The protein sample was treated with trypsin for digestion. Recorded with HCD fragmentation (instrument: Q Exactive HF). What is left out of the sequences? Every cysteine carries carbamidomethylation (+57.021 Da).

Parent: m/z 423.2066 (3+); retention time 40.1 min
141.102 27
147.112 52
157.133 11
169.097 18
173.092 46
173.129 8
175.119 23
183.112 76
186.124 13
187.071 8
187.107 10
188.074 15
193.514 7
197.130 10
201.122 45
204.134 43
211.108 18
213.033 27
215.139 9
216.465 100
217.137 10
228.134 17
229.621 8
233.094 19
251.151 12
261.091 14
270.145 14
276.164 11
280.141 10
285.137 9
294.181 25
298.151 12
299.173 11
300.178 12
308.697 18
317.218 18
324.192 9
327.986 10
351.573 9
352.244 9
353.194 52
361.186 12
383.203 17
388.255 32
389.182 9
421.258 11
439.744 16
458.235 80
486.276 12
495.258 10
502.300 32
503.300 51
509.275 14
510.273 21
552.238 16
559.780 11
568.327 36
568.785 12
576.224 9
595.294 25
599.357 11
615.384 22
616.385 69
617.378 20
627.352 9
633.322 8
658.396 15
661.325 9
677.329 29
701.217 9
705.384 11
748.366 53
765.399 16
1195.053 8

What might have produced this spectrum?
MEELGLHPADR - 0.99

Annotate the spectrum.
y1 = 175.12, y3 = 361.19, y4 = 458.24, y4(2+) = 229.62, y5 = 595.29, y5(2+) = 298.15, y7 = 765.40, y7(2+) = 383.20, y8(2+) = 439.74, y10(2+) = 568.79, b2 = 261.09, y7-17 = 748.37, y9-18(2+) = 495.26, y10-18(2+) = 559.78, a2 = 233.09, internal LGLH = 421.26

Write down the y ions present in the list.
y1, y3, y4, y5, y7, y8 and y10.

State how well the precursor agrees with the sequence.
The deviation from the calculated m/z of 423.2082 is -3.7 ppm.

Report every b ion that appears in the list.
b2.

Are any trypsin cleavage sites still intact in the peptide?
The peptide contains none.